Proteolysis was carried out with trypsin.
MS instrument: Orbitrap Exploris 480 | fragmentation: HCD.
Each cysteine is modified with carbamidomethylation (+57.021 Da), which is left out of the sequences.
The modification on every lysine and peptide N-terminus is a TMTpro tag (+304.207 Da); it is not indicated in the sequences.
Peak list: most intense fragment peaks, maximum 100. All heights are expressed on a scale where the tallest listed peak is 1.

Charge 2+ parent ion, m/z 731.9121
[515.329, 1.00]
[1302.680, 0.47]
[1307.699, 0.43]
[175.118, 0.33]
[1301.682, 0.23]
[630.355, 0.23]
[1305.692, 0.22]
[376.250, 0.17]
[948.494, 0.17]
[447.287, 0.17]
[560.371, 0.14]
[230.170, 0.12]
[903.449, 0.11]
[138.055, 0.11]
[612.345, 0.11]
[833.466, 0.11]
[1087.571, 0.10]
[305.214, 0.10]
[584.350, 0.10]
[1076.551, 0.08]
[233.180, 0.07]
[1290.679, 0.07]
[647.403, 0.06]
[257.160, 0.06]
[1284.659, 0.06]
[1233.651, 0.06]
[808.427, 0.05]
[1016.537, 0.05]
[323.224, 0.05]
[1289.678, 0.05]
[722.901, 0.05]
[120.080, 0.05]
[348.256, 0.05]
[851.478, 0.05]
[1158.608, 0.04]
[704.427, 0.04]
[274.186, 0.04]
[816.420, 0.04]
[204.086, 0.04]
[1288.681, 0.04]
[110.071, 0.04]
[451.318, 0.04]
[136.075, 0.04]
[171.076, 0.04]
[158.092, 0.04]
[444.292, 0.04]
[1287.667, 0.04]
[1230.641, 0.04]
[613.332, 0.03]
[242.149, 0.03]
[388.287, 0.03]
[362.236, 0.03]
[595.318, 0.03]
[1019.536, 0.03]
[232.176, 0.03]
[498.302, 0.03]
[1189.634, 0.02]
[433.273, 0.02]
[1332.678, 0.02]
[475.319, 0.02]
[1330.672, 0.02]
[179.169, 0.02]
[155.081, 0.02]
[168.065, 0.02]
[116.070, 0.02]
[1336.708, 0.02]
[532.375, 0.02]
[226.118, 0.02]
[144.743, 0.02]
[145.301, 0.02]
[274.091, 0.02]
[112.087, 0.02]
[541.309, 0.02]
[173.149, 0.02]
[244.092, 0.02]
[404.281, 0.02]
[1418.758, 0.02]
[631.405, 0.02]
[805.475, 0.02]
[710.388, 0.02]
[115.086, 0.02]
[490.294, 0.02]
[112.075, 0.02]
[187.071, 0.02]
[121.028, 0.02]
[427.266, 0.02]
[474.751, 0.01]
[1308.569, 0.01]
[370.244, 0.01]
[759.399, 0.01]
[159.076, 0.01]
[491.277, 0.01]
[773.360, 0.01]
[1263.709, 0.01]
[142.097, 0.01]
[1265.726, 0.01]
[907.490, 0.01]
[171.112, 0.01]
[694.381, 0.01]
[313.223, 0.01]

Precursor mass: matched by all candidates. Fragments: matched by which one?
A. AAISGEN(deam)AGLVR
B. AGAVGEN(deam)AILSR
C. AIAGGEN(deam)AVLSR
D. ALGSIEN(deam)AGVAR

Which one? A, AAISGEN(deam)AGLVR.

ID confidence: very high, 99%
Interpreted peaks: [(112.09, "imm R-NH3"), (158.09, "y1-NH3+"), (159.08, "int(GE-CO)"), (171.11, "int(GL)"), (175.12, "y1+"), (187.07, "int(GE)"), (242.15, "int(AGL)"), (244.09, "int(N(deam)AG)"), (257.16, "y2-NH3+"), (274.19, "y2+"), (305.21, "whole tag"), (348.26, "a1+"), (370.24, "y3-NH3+"), (376.25, "b1+"), (427.27, "y4-NH3+"), (444.29, "y4+"), (447.29, "b2+"), (498.30, "y5-NH3+"), (515.33, "y5+"), (532.38, "a3+"), (560.37, "b3+"), (613.33, "y6-NH3+"), (630.36, "y6+"), (647.40, "b4+"), (704.43, "b5+"), (722.90, "prec-H2O++"), (759.40, "y7+"), (805.48, "a6+"), (816.42, "y8+"), (833.47, "b6+"), (903.45, "y9+"), (948.49, "b7+"), (1016.54, "y10+"), (1019.54, "b8+"), (1076.55, "b9+"), (1087.57, "y11+"), (1189.63, "b10+")]